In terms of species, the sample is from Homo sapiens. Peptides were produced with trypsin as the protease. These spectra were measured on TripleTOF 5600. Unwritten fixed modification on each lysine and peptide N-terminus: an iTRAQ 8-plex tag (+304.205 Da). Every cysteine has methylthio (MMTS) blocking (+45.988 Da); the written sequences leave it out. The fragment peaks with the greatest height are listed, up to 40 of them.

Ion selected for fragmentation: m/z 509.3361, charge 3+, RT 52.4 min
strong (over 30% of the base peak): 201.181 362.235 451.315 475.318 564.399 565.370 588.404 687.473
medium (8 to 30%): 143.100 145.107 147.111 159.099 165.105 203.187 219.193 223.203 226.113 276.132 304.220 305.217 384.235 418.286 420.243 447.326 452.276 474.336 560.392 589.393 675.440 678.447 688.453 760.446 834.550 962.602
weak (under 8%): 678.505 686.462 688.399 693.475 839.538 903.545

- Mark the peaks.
  b1 at 362.235 | a2 at 447.326 | y1 at 451.315 | b2 at 475.318 | y2 at 564.399 | b3 at 588.404 | y3-NH3 at 675.440 | b4 at 687.473 | b5 at 834.550 | y4 at 839.538 | b6 at 962.602

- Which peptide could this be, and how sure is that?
  GILVFQLK
Match probability: 99%

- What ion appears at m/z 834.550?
  Identity of m/z 834.550: b5 - the first 5 residues (GILVF), charge 1+.

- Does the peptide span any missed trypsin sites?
  None.

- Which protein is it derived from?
  Afadin (AFDN, P55196), residues 337 to 344.